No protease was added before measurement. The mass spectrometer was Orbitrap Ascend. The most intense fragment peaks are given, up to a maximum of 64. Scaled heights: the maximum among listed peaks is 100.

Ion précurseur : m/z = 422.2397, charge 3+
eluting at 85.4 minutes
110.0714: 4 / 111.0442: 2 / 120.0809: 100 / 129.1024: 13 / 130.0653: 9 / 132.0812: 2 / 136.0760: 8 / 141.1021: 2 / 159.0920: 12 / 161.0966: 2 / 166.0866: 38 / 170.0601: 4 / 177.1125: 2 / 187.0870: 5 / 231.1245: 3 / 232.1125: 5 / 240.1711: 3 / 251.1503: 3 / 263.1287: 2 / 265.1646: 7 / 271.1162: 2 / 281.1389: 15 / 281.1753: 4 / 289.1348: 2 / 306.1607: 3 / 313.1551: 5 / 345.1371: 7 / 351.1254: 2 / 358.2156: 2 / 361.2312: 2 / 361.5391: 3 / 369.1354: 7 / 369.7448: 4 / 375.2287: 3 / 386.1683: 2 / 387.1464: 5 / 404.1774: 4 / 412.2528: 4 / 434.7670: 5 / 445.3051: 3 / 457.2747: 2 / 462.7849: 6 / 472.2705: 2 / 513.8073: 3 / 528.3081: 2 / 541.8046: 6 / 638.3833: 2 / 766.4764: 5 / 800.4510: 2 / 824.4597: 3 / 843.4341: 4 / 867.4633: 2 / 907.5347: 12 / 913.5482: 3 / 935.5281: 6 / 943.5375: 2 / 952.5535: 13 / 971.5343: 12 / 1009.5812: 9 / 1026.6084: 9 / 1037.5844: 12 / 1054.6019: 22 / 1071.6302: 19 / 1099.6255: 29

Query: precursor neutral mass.
First m/z − 1.00728, then × 3: 1263.697 Da.

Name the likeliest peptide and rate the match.
KKMKHLWFF (very high, 99%)

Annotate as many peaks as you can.
110.07  immonium H
120.08  immonium F
129.10  b2 2+
159.09  immonium W
166.09  y1
240.17  b2-NH3
251.15  internal HL
313.16  y2
375.23  b6-NH3 2+
541.80  b8-NH3 2+
766.48  b6
935.53  b7-NH3
952.55  b7
1071.63  a8
1099.63  b8

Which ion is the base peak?
For m/z 120.0809, the assignment is immonium F: the immonium ion of phenylalanine.

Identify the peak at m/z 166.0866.
The annotation at m/z 166.0866 is y1, which stands for the last residue (F), charge 1+.